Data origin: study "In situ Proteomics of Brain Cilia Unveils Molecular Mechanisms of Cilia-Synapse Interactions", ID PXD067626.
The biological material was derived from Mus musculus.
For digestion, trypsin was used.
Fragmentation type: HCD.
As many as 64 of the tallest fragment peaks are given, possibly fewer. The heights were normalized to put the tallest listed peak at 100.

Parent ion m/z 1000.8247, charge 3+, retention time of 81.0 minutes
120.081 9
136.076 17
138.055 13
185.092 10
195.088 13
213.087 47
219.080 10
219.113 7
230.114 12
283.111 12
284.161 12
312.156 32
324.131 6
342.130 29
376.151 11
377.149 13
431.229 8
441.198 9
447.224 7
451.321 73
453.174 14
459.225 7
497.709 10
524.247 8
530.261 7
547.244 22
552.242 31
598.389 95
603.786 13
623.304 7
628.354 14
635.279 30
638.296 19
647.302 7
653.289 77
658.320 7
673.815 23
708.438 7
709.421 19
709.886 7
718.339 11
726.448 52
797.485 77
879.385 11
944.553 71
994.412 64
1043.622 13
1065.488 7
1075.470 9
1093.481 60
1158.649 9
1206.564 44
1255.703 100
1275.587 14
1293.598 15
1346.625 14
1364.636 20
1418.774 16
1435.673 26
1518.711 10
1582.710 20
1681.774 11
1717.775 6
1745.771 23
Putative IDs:
1. HGEEVTPEDVLSAAM(ox)YPDVFAQFK(tmtpro): 0.99
Mods: oxidation on M15 and a TMTpro tag on K24; Elemental formula: C129[13C]7H203N29[15N]2O43S; Monoisotopic mass: 2999.4547 Da; Precursor error: -0.8 ppm; Bond coverage: 21 of 23; Precursor neutral mass: 2999.452 Da; Residues the ladder does not order: H1-G2, P7-E8
Identified fragments: 120.081 -> immonium F | 136.076 -> immonium Y | 185.092 -> int(PD-28) | 195.088 -> b2 | 213.087 -> int(PD) | 219.080 -> int(AM(ox)) | 219.113 -> int(FA) | 230.114 -> int(SAA) | 312.156 -> int(PDV) | 324.131 -> b3 | 342.130 -> int(PED) | 376.151 -> int(YPD) | 377.149 -> int(SAAM(ox)) | 441.198 -> int(PEDV) | 451.321 -> y1 | 453.174 -> b4 | 459.225 -> int(PDVF) | 497.709 -> b9(2+) | 524.247 -> a5 | 530.261 -> int(PDVFA) | 547.244 -> b10(2+) | 552.242 -> b5 | 598.389 -> y2 | 603.786 -> b11(2+) | 628.354 -> y8(2+) | 635.279 -> b6-18 | 638.296 -> b12-18(2+) | 647.302 -> b12(2+) | 653.289 -> b6 | 658.320 -> int(PDVFAQ) | 673.815 -> b13-18(2+) | 708.438 -> y3-18 | 709.421 -> y3-17 | 709.886 -> y9(2+) | 718.339 -> b14(2+) | 726.448 -> y3 | 797.485 -> y4 | 879.385 -> b8 | 944.553 -> y5 | 994.412 -> b9 | 1043.622 -> y6 | 1065.488 -> a10 | 1075.470 -> b10-18 | 1093.481 -> b10 | 1158.649 -> y7 | 1206.564 -> b11 | 1255.703 -> y8 | 1275.587 -> b23(2+) | 1293.598 -> b12 | 1346.625 -> b13-18 | 1364.636 -> b13 | 1418.774 -> y9 | 1435.673 -> b14 | 1518.711 -> b15-64 | 1582.710 -> b15 | 1681.774 -> b16-64 | 1717.775 -> a16 | 1745.771 -> b16